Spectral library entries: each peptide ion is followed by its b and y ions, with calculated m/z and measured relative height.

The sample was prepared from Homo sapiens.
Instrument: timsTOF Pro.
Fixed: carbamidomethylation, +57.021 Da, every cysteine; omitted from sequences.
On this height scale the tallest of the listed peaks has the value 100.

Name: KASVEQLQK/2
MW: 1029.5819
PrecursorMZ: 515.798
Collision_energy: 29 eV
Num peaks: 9
275.171 73 y2
516.314 55 y4
643.341 59 b6
645.357 54 y5
744.425 46 y6
756.425 39 b7
831.457 100 y7
884.484 61 b8
902.494 15 y8

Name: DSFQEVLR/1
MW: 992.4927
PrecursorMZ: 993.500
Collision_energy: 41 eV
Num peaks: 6
350.135 56 b3
607.236 66 b5
706.304 74 b6
791.441 53 y6
819.388 100 b7
878.473 50 y7

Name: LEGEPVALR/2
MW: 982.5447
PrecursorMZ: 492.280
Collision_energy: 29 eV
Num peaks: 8
243.134 16 b2
300.155 26 b3
359.240 14 y3
555.361 100 y5
684.404 27 y6
696.356 18 b7
741.425 33 y7
870.468 25 y8

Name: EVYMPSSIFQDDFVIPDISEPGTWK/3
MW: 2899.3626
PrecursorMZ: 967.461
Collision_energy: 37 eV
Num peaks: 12
392.182 73 b3
523.222 81 b4
565.280 100 y10^2+
588.314 55 y5
621.822 66 y11^2+
671.356 57 y12^2+
907.423 41 b8
1054.491 41 b9
1129.552 37 y10
1189.581 40 y21^2+
1242.636 50 y11
1559.672 55 b13

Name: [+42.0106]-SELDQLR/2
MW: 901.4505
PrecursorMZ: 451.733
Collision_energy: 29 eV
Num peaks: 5
288.203 34 y2
416.262 86 y3
531.289 73 y4
644.373 100 y5
773.415 46 y6

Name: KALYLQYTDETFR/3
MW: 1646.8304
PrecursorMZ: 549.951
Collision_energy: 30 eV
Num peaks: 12
322.187 36 y2
423.235 34 y3
476.287 30 b4
491.274 32 b8^2+
552.278 48 y4
589.371 28 b5
667.305 37 y5
668.314 29 y10^2+
717.429 39 b6
768.352 100 y6
880.493 12 b7
931.416 33 y7

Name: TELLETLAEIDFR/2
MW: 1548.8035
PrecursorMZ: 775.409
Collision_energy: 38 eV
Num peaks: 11
344.182 100 b3
437.214 50 y3
550.298 56 y4
586.308 51 b5
679.341 58 y5
687.356 54 b6
750.378 71 y6
863.462 52 y7
964.510 39 y8
1093.552 54 y9
1206.636 19 y10

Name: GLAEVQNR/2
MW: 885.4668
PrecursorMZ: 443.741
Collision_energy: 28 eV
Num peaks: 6
242.150 79 b3
371.193 100 b4
417.220 91 y3
516.289 94 y4
645.331 60 y5
716.369 94 y6

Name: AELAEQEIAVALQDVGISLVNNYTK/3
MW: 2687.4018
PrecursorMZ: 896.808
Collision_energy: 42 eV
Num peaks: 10
639.310 66 y5
738.378 100 y6
771.352 24 b7
782.422 63 y14^2+
884.436 65 b8
938.494 47 y8
955.473 65 b9
1108.600 45 y10
1207.668 22 y11
1238.663 23 b12

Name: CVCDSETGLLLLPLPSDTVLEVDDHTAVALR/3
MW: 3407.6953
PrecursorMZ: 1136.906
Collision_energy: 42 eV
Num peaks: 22
260.106 60 b2
535.164 41 b4
613.312 67 y11^2+
751.239 57 b6
767.452 29 y7
827.426 100 y15^2+
852.286 5 b7
882.479 31 y8
909.308 37 b8
919.468 58 y17^2+
976.010 73 y18^2+
997.506 38 y9
1022.392 39 b9
1024.537 78 y19^2+
1081.079 99 y20^2+
1135.476 26 b10
1137.621 19 y21^2+
1194.163 67 y22^2+
1248.560 42 b11
1279.215 39 y24^2+
1329.739 41 y25^2+
1361.644 49 b12